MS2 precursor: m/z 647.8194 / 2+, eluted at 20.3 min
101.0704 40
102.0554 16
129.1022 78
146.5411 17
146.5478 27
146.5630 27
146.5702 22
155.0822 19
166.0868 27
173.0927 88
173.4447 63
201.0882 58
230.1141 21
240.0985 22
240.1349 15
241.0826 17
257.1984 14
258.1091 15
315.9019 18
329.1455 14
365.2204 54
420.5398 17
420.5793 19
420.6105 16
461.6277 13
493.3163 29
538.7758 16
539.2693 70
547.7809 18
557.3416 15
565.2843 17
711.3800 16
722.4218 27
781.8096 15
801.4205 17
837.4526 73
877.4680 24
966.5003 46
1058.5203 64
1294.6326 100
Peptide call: AEQEDTQKKAF
P(correct): 0.99
Formula: C55H87N15O21
Theoretical neutral mass: 1293.6201 Da
Mass error: +3.2 ppm
Explained intensity: 65%
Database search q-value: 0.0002
From protein: Nesprin-2 (SYNE2, Q8WXH0)
Position in protein: 27-37
Species: Homo sapiens
Peak labels: 101.0704 (imm Q), 102.0554 (imm E), 166.0868 (y1), 173.0927 (a2), 201.0882 (b2), 230.1141 (TQ internal), 240.0985 (EQ-H2O internal), 257.1984 (KK internal), 258.1091 (EQ internal), 329.1455 (b3), 365.2204 (y3), 493.3163 (y4), 538.7758 (y9-H2O^2), 539.2693 (y9-NH3^2), 547.7809 (y9^2), 565.2843 (b10^2), 722.4218 (y6), 837.4526 (y7), 966.5003 (y8), 1058.5203 (b9), 1294.6326 (precursor)

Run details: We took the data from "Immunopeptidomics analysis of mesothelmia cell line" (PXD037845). This sample is of Homo sapiens origin. The peptides were analyzed without enzymatic digestion. Which instrument? Orbitrap Fusion.